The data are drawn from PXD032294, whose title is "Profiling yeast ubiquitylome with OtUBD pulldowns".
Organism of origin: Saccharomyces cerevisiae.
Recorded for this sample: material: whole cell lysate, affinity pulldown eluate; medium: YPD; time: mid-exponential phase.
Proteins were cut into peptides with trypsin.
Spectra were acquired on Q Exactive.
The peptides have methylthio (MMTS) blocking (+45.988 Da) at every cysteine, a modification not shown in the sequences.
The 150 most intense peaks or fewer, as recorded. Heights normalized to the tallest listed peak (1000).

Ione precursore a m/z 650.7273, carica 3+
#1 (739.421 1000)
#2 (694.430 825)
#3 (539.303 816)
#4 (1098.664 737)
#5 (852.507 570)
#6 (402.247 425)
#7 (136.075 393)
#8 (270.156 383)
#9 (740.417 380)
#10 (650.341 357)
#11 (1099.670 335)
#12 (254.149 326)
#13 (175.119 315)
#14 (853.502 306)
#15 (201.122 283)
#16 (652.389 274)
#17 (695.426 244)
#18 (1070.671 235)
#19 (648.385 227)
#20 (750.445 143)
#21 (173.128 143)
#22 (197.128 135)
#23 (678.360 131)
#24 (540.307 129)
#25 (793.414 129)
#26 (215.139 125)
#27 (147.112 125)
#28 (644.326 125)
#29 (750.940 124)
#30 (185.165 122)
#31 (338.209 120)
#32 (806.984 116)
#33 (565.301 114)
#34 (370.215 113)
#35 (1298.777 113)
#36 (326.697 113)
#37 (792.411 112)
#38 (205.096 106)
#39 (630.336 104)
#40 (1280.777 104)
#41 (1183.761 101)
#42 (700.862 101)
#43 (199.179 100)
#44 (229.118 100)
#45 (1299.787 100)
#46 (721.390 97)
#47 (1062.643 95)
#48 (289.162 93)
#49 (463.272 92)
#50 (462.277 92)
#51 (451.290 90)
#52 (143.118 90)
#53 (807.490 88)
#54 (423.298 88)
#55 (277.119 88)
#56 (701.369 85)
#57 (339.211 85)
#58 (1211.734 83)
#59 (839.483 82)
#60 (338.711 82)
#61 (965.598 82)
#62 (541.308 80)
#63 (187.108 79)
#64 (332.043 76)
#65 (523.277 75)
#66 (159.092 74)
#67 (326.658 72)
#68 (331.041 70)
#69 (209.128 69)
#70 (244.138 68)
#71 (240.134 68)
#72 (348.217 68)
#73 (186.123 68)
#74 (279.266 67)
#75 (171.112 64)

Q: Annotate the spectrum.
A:
mz,ion
175.119,y1 +R
289.162,y2 +N
402.247,y3 +I
539.303,y4 +H
270.156,y4++
652.389,y5 +I
326.697,y5++
739.421,y6 +S
370.215,y6++
852.507,y7 +L
965.598,y8 +L
1062.643,y9 +P
750.445,y13++
806.984,y14++ +I
338.209,b3 +(pyro)-QIL
451.290,b4 +I
694.430,b6 +SR
1098.664,b10
1211.734,b11 +L
1298.777,b12 +S
1280.777,b12-H2O
197.128,a2
423.298,a4
1070.671,a10
1183.761,a11
173.128,internal IS-CO
201.122,internal IS
244.138,internal SR
540.307,y4 13C
541.308,y4 13C2
807.490,y14++ 13C
1099.670,b10 13C
1299.787,b12 13C

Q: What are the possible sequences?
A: (pyro)-QILISRPPPLLSIHINR [very high, 99%]

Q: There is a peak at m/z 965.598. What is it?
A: m/z 965.598 = y8; the last 8 residues (LLSIHINR), charge 1+.

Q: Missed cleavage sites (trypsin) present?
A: No missed sites.

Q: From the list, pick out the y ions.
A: y1, y2, y3, y4, y5, y6, y7, y8, y9, y13 and y14.